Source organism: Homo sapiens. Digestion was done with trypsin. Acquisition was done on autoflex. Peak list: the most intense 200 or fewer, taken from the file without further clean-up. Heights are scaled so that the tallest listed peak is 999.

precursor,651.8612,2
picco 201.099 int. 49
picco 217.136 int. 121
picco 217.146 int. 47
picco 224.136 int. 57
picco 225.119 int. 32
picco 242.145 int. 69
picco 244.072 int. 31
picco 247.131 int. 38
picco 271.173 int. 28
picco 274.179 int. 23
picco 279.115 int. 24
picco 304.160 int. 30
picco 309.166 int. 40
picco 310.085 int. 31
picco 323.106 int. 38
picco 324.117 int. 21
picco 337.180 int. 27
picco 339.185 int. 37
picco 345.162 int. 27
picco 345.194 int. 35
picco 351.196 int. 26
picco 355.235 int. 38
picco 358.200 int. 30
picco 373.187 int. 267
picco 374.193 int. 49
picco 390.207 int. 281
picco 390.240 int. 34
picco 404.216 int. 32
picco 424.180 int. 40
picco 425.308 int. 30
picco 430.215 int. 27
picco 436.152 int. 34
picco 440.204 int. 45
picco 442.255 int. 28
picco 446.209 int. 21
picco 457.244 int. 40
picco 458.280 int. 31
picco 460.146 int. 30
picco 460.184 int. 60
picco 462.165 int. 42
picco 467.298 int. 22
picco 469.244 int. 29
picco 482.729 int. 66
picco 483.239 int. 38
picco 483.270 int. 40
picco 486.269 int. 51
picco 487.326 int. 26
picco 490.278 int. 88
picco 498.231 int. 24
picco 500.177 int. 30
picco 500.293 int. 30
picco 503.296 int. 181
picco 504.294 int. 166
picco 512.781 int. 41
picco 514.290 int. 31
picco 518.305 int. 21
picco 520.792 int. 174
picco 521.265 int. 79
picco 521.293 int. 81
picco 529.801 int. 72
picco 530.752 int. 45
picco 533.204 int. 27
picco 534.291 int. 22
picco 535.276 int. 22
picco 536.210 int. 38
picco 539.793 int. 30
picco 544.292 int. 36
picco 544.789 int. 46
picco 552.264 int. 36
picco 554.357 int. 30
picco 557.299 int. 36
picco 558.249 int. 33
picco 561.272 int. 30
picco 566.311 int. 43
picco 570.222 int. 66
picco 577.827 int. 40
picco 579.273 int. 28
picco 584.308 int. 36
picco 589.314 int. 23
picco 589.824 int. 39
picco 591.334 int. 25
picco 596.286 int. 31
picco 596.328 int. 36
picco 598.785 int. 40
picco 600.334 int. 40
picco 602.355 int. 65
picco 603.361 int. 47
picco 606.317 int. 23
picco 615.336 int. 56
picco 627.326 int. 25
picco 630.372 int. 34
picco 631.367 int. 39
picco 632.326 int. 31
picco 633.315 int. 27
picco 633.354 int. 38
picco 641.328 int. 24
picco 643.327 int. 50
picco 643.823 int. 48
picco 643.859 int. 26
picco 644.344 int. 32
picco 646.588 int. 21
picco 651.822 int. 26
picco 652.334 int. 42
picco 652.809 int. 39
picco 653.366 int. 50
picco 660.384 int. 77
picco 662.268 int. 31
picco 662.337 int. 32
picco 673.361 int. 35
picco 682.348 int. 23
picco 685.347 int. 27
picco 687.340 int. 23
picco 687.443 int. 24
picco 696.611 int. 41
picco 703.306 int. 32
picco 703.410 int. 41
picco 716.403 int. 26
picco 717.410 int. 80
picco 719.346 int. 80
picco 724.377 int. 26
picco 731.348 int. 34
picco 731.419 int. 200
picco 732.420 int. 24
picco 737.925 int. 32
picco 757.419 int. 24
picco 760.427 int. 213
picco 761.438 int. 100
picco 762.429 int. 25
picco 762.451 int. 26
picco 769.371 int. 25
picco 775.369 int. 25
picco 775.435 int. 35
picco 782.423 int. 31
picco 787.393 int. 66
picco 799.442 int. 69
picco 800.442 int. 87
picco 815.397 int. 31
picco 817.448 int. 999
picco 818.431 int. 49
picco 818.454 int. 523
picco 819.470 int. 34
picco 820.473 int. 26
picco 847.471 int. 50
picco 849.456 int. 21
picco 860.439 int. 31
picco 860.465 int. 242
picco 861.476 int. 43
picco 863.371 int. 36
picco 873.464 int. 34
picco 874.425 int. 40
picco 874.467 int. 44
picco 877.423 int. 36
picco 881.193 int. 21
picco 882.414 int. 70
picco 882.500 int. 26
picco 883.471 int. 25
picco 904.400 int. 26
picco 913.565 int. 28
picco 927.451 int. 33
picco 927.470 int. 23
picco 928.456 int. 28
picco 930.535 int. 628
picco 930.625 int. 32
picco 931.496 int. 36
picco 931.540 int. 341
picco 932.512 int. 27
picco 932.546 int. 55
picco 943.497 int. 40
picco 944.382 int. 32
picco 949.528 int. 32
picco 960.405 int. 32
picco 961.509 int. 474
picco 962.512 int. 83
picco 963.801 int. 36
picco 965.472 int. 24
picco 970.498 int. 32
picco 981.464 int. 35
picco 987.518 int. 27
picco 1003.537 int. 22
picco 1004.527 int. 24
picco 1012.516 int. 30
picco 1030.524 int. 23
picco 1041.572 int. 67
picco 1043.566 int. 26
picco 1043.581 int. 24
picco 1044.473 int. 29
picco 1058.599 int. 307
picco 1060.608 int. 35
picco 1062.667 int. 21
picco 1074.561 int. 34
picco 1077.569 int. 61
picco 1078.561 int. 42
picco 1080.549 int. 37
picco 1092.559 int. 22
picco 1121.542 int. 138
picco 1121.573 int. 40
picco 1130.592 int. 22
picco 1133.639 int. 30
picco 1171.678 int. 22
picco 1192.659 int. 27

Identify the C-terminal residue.
Arginine (R)

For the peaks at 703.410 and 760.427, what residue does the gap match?
Gap 57.017: glycine (G), residue mass 57.021.

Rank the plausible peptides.
MLQLGGTVIGSAR (prob. 99%)

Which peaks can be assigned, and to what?
390.207 (y_4), 503.296 (y_5), 602.355 (y_6), 703.410 (y_7), 760.427 (y_8), 817.448 (y_9), 930.535 (y_10), 1058.599 (y_11), 529.801 (y_11²⁺), 1171.678 (y_12), 373.187 (b_3), 486.269 (b_4), 800.442 (b_8), 799.442 (y_9-H2O), 1041.572 (y_11-NH3), 520.792 (y_11-H2O²⁺), 577.827 (y_12-NH3²⁺), 469.244 (b_4-NH3), 782.423 (b_8-H2O), 217.136 (a_2), 345.194 (a_3), 458.280 (a_4), 355.235 (internal LQL), 374.193 (b_3+i), 521.293 (y_11-H2O²⁺+i), 603.361 (y_6+i), 761.438 (y_8+i), 818.454 (y_9+i), 931.540 (y_10+i), 932.546 (y_10+2i)